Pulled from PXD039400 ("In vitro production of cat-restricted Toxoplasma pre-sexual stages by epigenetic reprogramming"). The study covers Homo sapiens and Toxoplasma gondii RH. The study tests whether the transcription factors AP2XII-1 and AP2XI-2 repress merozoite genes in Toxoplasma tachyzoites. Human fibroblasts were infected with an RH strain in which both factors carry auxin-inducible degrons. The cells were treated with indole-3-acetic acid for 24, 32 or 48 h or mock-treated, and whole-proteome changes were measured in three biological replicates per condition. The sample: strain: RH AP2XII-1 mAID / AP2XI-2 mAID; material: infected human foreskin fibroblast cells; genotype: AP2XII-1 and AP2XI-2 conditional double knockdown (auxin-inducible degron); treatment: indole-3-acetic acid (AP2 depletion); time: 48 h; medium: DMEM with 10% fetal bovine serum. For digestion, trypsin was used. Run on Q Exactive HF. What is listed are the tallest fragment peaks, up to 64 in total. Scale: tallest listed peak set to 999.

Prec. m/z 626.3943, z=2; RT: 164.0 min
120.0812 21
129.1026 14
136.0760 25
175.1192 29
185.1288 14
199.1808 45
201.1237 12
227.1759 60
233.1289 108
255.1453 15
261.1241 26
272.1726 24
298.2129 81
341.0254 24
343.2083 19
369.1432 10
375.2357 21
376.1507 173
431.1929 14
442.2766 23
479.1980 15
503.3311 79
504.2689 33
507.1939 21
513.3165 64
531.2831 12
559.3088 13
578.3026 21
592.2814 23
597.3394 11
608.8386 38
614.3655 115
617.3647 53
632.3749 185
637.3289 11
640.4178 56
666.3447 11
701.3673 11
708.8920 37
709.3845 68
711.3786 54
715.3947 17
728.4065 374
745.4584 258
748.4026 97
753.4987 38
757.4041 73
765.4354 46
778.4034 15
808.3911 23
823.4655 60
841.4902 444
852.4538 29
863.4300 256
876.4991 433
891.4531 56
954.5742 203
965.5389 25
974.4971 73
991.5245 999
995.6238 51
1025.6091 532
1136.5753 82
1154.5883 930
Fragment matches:
175.1192 → y_1 +R
272.1726 → y_2 +P
343.2083 → y_3 +A
442.2766 → y_4 +V
513.3165 → y_5 +A
614.3655 → y_6 +T
728.4065 → y_7 +N
841.4902 → y_8 +L
954.5742 → y_9 +L
1025.6091 → y_10 +A
227.1759 → b_2 +LL
298.2129 → b_3 +A
255.1453 → y_2-NH3
597.3394 → y_6-NH3
711.3786 → y_7-NH3
199.1808 → a_2
Possible sequences:
  LLALLNTAVAPR (confidence 0.99)
Calculated monoisotopic mass: 1250.7711 Da
Error: +2.4 ppm
Order taken from the database: none